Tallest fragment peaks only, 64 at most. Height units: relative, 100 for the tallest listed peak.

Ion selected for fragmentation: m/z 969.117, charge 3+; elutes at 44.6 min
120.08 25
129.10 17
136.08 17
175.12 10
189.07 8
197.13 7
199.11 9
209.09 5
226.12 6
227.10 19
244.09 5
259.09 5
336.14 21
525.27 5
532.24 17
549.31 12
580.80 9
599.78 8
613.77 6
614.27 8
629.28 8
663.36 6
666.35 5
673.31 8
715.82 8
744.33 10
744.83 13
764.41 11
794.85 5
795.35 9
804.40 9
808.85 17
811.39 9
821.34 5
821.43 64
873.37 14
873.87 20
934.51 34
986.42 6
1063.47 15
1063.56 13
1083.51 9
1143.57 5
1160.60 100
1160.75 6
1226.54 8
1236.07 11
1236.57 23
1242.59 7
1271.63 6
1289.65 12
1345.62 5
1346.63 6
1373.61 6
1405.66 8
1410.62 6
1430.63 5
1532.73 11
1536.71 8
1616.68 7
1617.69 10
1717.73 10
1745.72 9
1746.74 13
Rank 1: MGFVGYRHDYFGGEEPEIGTNGFGLR
Match confidence: firm, 99%
Elemental formula: C131H185N35O39S
Calculated mass: 2904.3290 Da
Intensity explained: 82%
Backbone bonds with an ion: 18 of 25
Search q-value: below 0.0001
Measured neutral mass: 2904.329 Da
Stretches of unproven order: M1-G2, G5-R7, H8-D9, G22-L25
Annotation: 1160.60 = y11, 821.43 = y8, 934.51 = y9, 120.08 = imm. F, 1236.57 = y22²⁺ iso1, 336.14 = b3, 873.87 = b15²⁺ iso1, 227.10 = int EP, 532.24 = b9²⁺, 136.08 = imm. Y, 808.85 = b14²⁺, 1063.47 = b9, 873.37 = b15²⁺, 1063.56 = y10, 744.83 = b13²⁺ iso1, 1289.65 = y12, 549.31 = y5, 1532.73 = y15, 1236.07 = y22²⁺, 764.41 = y7, 175.12 = y1, 744.33 = b13²⁺, 1717.73 = a15, 1617.69 = b14 iso1, 580.80 = y11²⁺, 1745.72 = b15, 811.39 = b7, 199.11 = int EP-CO, 804.40 = y8-NH3, 1226.54 = b10, 614.27 = b10²⁺ iso1, 715.82 = b12²⁺, 189.07 = b2, 1616.68 = b14, 1373.61 = b11, 663.36 = y6, 613.77 = b10²⁺, 1271.63 = y12-H2O, 1346.63 = a11 iso1, 986.42 = b17²⁺, 244.09 = int GGE, 259.09 = int EE, 1430.63 = b12, 1345.62 = a11, 1143.57 = y11-NH3, 209.09 = int EP-H2O

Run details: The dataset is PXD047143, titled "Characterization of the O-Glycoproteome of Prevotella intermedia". This sample is of Prevotella intermedia ATCC 25611 = DSM 20706 origin. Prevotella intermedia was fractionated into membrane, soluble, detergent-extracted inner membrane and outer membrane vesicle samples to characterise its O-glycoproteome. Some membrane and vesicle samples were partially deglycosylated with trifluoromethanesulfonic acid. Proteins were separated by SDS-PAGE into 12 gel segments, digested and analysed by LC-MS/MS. Conditions of this sample: strain: ATCC 25611. Protein digestion was performed with trypsin. The data come from Orbitrap Fusion Lumos.